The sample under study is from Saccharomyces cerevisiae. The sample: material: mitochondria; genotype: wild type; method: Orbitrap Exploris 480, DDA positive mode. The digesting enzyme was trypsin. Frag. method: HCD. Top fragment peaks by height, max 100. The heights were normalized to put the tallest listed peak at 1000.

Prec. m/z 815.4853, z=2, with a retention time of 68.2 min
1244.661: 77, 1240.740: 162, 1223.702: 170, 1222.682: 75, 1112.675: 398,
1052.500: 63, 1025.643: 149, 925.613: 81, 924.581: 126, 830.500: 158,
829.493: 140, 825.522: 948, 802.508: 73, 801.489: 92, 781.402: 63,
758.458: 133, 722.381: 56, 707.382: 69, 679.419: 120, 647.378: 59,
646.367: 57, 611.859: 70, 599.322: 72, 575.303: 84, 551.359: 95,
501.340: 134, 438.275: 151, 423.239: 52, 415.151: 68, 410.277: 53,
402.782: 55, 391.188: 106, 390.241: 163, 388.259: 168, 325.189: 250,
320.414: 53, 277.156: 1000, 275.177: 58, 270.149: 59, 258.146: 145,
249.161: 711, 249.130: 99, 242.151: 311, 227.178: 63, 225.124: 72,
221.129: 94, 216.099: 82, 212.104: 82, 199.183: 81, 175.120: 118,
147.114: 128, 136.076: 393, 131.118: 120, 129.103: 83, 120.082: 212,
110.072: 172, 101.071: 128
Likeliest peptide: YLIQSTVPNILLQK
Est. probability: 99%
Modifications: none; Elemental formula: C76H128N18O21; Theoretical neutral mass: 1628.9501 Da; Mass error: +3.6 ppm; Protein's organism: Saccharomyces cerevisiae; Stretches of unproven order: Y1-L2, T6-V7, P8-I10
Matched peaks: 147.114 [y1], 275.177 [y2], 388.259 [y3], 501.340 [y4], 825.522 [y7], 1025.643 [y9], 1112.675 [y10], 1240.740 [y11], 277.156 [b2], 390.241 [b3], 129.103 [y1-18], 258.146 [y2-17], 1223.702 [y11-17], 611.859 [y11-18(2+)], 249.161 [a2], 199.183 [internal LI-28], 212.104 [internal PN], 216.099 [internal QS], 227.178 [internal LI], 242.151 [internal IQ], 325.189 [internal PNI], 438.275 [internal PNIL], 551.359 [internal PNILL], 679.419 [internal PNILLQ], 101.071 [Imm-Q], 136.076 [Imm-Y]
Likely co-fragmented peptide: FRDILLAPSDDFNTNFAIDEK/3 at m/z 814.40, with 391.188 [y3], 722.381 [y6], 758.458 [b6], 829.493 [b7]